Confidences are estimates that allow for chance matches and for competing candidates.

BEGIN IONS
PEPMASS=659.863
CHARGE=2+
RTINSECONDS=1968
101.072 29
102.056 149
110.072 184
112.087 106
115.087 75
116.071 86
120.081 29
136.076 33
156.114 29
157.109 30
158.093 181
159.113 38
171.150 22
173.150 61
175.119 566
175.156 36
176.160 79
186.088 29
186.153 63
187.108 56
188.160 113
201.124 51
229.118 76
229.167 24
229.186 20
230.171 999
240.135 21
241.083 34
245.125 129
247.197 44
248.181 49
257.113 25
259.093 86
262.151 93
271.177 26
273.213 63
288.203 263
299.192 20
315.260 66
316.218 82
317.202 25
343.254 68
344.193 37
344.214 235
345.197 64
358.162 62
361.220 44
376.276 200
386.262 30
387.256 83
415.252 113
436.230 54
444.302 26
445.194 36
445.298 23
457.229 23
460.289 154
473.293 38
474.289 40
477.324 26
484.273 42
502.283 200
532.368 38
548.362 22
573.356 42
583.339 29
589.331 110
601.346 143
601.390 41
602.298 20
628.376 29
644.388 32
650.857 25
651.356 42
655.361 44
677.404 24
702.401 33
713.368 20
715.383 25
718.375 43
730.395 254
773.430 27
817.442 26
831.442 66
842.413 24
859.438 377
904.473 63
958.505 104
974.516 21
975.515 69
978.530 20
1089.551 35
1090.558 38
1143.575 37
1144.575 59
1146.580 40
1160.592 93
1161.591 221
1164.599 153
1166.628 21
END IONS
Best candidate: [TMT6plex]-NASVEEVVSR
Reliability: 99%
Mods: a TMT 6/10/11-plex tag on the N-terminus; Intensity explained: 63%; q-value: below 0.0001; From protein: Proline rich basic protein 1 (Prob1, A0A087WR45); Species: Mus musculus; Neutral mass: 1317.711 Da; Residues whose order the peaks leave open: none
Matched peaks: 230.171 -> cleaved tag, 175.119 -> y1, 859.438 -> b6, 730.395 -> b5, 344.214 -> b1, 502.283 -> b3, 158.093 -> y1-17, 460.289 -> y4, 102.056 -> immonium E, 601.346 -> b4, 245.125 -> y2-17, 415.252 -> b2, 589.331 -> y5, 112.087 -> immonium R-17, 958.505 -> b7, 262.151 -> y2, 259.093 -> internal EE, 387.256 -> a2, 316.218 -> a1, 229.118 -> internal VE, 975.515 -> y9, 831.442 -> a6, 904.473 -> y8, 358.162 -> internal VEE, 187.108 -> internal SV, 201.124 -> internal VE-28, 361.220 -> y3, 718.375 -> y6, 484.273 -> b3-18, 573.356 -> a4, 651.356 -> p-17^2, 474.289 -> a3, 159.113 -> internal SV-28, 344.193 -> y3-17, 445.194 -> internal SVEE, 241.083 -> internal EE-18, 702.401 -> a5, 157.109 -> y1-18, 583.339 -> b4-18, 817.442 -> y7, 650.857 -> p-18^2, 842.413 -> b6-17, 457.229 -> internal VEEV, 713.368 -> b5-17

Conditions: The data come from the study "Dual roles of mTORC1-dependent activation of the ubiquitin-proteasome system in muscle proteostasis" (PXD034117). Sample organism: Mus musculus. Recorded for this sample: material: skeletal muscle. Proteolytic enzyme: trypsin. Acquisition was done on Q Exactive HF.